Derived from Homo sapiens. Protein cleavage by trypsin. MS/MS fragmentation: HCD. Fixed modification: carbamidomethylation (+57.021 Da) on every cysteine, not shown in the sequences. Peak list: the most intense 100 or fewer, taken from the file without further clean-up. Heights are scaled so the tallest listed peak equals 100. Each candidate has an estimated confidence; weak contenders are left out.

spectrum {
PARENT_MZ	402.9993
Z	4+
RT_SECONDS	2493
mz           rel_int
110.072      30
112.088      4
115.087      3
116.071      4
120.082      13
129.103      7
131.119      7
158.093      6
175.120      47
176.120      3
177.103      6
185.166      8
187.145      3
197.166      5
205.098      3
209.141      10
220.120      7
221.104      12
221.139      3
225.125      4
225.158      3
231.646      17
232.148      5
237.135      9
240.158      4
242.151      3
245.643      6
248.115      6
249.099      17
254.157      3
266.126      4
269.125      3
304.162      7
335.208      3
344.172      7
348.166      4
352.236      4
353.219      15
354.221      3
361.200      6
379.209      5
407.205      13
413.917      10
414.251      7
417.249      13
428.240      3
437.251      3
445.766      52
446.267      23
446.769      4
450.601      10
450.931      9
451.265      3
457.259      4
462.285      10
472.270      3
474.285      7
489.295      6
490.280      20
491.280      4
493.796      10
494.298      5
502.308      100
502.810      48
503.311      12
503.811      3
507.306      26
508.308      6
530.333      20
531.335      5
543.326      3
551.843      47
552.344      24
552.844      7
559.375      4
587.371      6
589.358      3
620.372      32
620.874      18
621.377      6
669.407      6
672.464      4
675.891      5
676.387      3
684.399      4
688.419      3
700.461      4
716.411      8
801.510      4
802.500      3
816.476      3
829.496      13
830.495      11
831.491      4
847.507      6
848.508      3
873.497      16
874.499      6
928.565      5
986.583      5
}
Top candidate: KLQHVLGFRLIER (99%)
Monoisotopic mass: 1607.9624 Da
Precursor error: +3.5 ppm
Bonds covered: 9 of 12
Neutral mass: 1607.968 Da
Order not fixed by the main ion series: K1-L2, G7-R9
Ions assigned:
502.31  y8++
445.77  y7++
502.81  y8++ 13C
551.84  y9++
175.12  y1
620.37  y10++
110.07  H immonium
507.31  b4
552.34  y9++ 13C
446.27  y7++ 13C
490.28  b4-NH3
530.33  y4
620.87  y10++ 13C
873.50  y7-NH3
353.22  b3-NH3
417.25  y3
120.08  F immonium
503.31  y8++ 13C2
413.92  y10+++
209.14  int(HV-CO)
493.80  y8-NH3++
237.14  int(HV)
474.29  int(LGFR)
414.25  y10+++ 13C
552.84  y9++ 13C2
304.16  y2
177.10  int(GF-CO)
245.64  b4-NH3++
508.31  b4 13C
621.38  y10++ 13C2
669.41  y5-NH3
361.20  int(GFR)
874.50  y7-NH3 13C
489.30  b4-H2O
158.09  y1-NH3
494.30  y8-NH3++ 13C
675.89  y11-NH3++
531.34  y4 13C
986.58  y8-NH3
379.21  int(LQH)
446.77  y7++ 13C2
491.28  b4-NH3 13C
684.40  y11++
112.09  R-NH3 immonium
266.13  int(QH)
352.24  b3-H2O
676.39  y11-NH3++ 13C
225.16  b2-NH3
254.16  b4++
242.15  int(LQ)
503.81  y8++ 13C3
437.25  y7-NH3++
543.33  y9-NH3++
816.48  y6-NH3
335.21  y8+++
354.22  b3-NH3 13C
205.10  int(GF)